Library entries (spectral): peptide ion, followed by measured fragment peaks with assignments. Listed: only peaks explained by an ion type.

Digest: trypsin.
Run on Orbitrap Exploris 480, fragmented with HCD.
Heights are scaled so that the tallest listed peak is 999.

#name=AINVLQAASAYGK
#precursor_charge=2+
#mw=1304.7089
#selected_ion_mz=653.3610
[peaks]
129.102: 80 (y1-H2O); 136.076: 54 (immonium Y); 147.113: 68 (y1); 157.134: 836 (a2); 185.129: 448 (b2);
186.124: 508 (y2-H2O); 204.135: 229 (y2); 214.119: 285 (int NV); 228.134: 115 (int IN); 242.151: 63 (int LQ);
271.141: 37 (int QAA); 299.171: 999 (b3); 301.153: 39 (int AASA); 313.188: 36 (int LQA); 327.204: 108 (int INV);
367.197: 251 (y3); 370.246: 182 (a4); 398.240: 295 (b4); 438.234: 148 (y4); 525.266: 232 (y5);
596.304: 239 (y6); 667.342: 417 (y7); 777.393: 85 (y8-H2O); 778.374: 268 (y8-NH3); 795.399: 362 (y8);
908.483: 737 (y9); 1007.559: 125 (y10); 1121.592: 203 (y11)
$$$$
Posterior probability: 99%

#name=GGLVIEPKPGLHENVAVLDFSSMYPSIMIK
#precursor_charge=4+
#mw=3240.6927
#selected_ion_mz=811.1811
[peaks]
120.081: 999 (immonium F); 129.102: 118 (y1-H2O); 130.085: 100 (y1-NH3); 136.076: 580 (immonium Y); 147.113: 171 (y1);
228.134: 251 (b3); 235.108: 126 (int FS); 298.176: 133 (int PSI); 327.203: 258 (b4); 344.709: 118 (y6 2+);
391.238: 126 (y3); 429.216: 168 (int PSIM); 440.288: 99 (b5); 569.331: 139 (b6); 688.407: 828 (y6);
721.396: 172 (b14 2+); 770.927: 279 (b15 2+); 806.447: 533 (b16 2+); 851.470: 457 (y7); 855.981: 430 (b17 2+);
912.526: 171 (b18 2+); 970.035: 602 (b19 2+); 982.511: 136 (y8); 1043.565: 144 (b20 2+); 1069.541: 178 (y9);
1156.575: 119 (y10)
$$$$
Posterior probability: 99%